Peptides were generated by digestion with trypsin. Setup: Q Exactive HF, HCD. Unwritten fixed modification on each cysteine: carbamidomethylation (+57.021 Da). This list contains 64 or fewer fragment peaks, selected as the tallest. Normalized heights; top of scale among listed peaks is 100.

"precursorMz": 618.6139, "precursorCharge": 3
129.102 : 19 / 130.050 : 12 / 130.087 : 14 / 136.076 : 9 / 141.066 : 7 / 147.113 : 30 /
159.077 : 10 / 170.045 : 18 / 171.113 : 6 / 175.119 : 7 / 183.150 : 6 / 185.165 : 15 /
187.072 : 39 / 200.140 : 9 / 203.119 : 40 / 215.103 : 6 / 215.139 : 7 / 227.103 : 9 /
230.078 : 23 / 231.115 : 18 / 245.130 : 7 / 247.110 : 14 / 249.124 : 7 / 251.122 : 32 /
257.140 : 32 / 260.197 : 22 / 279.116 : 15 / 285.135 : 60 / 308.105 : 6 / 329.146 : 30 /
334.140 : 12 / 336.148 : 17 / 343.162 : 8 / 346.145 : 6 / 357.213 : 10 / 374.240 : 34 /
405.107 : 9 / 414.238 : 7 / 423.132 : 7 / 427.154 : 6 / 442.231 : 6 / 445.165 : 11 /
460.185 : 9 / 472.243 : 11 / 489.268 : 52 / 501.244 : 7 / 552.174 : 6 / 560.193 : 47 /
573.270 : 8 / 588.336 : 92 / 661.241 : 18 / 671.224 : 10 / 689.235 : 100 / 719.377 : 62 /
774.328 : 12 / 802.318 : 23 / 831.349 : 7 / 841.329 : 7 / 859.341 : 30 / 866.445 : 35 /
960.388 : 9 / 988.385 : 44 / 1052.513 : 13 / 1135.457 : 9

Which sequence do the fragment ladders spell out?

The precursor appears at m/z 618.6139 with charge 3+; its neutral mass is 1852.820 Da.

y ladder (C-terminus first), start = water + proton (19.018):
y1 147.113: +128.095 = K
y2 260.197: +113.084 = L/I
y3 374.240: +114.043 = N
y4 489.268: +115.028 = D
y5 588.336: +99.068 = V
y6 719.377: +131.041 = M
y7 866.445: +147.068 = F
y(n) 1052.513: +186.068 = maybe W, or A + D, or E + G; order not shown
Between the last y ion and the whole peptide (MH+): 801.31 = an open gap

From the N-terminus, the b series, with one proton (1.007) as its origin:
b2 285.135: +284.128 = maybe F + H; order not shown
b3 445.165: +160.030 = C(+57.02)
b4 560.193: +115.028 = D
b5 689.235: +129.042 = E
b6 802.318: +113.083 = L/I
b7 859.341: +57.023 = G
b8 988.385: +129.044 = E
b9 1135.457: +147.072 = F

The steps fix [gap 284.128]CDELGEFMVDNLK, where a mass stands for residues that they leave open. L is written for L/I.

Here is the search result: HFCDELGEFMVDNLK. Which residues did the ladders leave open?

HF weighs 284.127, for the gap of 284.128.
Peptide mass: 1852.812 Da (calculated).

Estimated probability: 99%
Assigned peaks: 129.102 [y1-H2O], 130.087 [y1-NH3], 147.113 [y1], 159.077 [internal-GE-CO], 171.113 [internal-LG], 187.072 [internal-GE], 215.103 [internal-VD], 230.078 [internal-DN], 231.115 [internal-MV], 251.122 [internal-FM-CO], 257.140 [a2], 260.197 [y2], 279.116 [internal-FM], 285.135 [b2], 308.105 [internal-FC], 329.146 [internal-VDN], 334.140 [internal-GEF], 343.162 [internal-DNL], 346.145 [internal-MVD], 357.213 [y3-NH3], 374.240 [y3], 405.107 [internal-CDE], 423.132 [internal-FCD], 427.154 [b3-H2O], 442.231 [internal-VDNL], 445.165 [b3], 460.185 [internal-MVDN], 472.243 [y4-NH3], 489.268 [y4], 552.174 [internal-FCDE], 560.193 [b4], 588.336 [y5], 661.241 [a5], 671.224 [b5-H2O], 689.235 [b5], 719.377 [y6], 774.328 [a6], 802.318 [b6], 831.349 [a7], 841.329 [b7-H2O], 859.341 [b7], 866.445 [y7], 960.388 [a8], 988.385 [b8], 1052.513 [y9], 1135.457 [b9]